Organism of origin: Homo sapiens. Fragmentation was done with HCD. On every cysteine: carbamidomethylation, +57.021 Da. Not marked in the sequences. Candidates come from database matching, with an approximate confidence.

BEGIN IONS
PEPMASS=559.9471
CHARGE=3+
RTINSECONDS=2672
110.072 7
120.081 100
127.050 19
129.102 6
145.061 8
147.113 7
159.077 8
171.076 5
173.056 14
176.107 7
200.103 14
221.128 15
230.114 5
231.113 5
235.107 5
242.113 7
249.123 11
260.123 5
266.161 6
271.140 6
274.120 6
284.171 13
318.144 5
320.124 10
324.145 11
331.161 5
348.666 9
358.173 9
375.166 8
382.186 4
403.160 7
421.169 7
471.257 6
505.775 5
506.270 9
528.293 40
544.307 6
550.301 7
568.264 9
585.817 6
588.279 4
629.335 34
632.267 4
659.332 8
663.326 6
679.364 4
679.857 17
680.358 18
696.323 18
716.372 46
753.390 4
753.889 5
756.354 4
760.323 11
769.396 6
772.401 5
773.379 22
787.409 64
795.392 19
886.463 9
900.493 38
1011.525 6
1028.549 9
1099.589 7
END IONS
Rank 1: GDFTSAAQLASTPFHK
How sure: 99%
Elemental formula: C75H112N20O24
Theoretical neutral mass: 1676.8158 Da
Intensity explained: 76%
Backbone bonds with an ion: 13 of 15
Taxon: Homo sapiens
Residues whose order the peaks leave open: G1-D2, P13-F14
Fragment ions:
y1 +K 147.113
y2 +H 284.171
y4 +PF 528.293
y5 +T 629.335
y6 +S 716.372
y7 +A 787.409
y8 +L 900.493
y9 +Q 1028.549
y10 +A 1099.589
y10^2 550.301
y11^2 +A 585.817
y13^2 +TS 679.857
y14^2 +F 753.390
b2 +GD 173.056
b3 +F 320.124
b4 +T 421.169
y1-H2O 129.102
y2-H2O 266.161
y7-H2O 769.396
y9-NH3 1011.525
y9-H2O^2 505.775
y9-NH3^2 506.270
b4-H2O 403.160
b7-H2O 632.267
b8-H2O 760.323
a2 145.061
int. SA 159.077
int. AQ 200.103
int. FT-CO 221.128
int. SAA 230.114
int. FT-H2O 231.113
int. TSA-H2O 242.113
int. FT 249.123
int. TSA 260.123
int. AAQ 271.140
int. TSAA 331.161
int. SAAQ 358.173
int. PFH 382.186
immonium H 110.072
immonium F 120.081
y13^2 iso1 680.358
y14^2 iso1 753.889